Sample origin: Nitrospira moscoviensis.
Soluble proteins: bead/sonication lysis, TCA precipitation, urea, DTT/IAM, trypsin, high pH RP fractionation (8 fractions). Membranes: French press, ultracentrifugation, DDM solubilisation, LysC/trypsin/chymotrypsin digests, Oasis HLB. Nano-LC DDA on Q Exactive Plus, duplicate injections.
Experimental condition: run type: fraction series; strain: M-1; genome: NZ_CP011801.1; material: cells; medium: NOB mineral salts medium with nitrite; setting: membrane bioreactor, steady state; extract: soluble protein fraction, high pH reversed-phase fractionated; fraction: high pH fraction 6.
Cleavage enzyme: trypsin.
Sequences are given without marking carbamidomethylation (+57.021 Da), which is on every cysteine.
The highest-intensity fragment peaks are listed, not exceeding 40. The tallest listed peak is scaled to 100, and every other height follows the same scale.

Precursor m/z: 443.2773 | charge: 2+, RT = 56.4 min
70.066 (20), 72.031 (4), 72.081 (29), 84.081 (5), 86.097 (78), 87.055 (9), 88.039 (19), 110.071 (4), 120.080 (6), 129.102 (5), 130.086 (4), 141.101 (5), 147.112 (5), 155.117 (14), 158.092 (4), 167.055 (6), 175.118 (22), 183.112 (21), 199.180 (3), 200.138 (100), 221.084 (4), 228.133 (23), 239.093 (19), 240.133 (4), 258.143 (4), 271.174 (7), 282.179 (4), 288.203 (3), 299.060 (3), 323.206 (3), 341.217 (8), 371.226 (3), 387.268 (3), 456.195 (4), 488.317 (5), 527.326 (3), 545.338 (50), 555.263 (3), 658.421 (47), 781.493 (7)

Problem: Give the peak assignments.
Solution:
y1 +R 175.118
y2 +I 288.203
y4 +KE 545.338
y5 +L 658.421
b2 +NL 228.133
b3 +L 341.217
y1-NH3 158.092
y2-NH3 271.174
y4-H2O 527.326
b3-H2O 323.206
a1 87.055
a2 200.138
internal KE-H2O 240.133
internal KE 258.143
internal LKE 371.226
imm(K-NH3) 84.081
imm(L/I) 86.097

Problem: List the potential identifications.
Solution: NLLKEIR
P(correct): 0.85

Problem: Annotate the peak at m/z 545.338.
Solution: The ion y4 accounts for m/z 545.338: the last 4 residues (KEIR), charge 1+.

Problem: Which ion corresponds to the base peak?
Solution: m/z: 200.138 | Ion: a2 | Description: the first 2 residues (NL), charge 1+, minus CO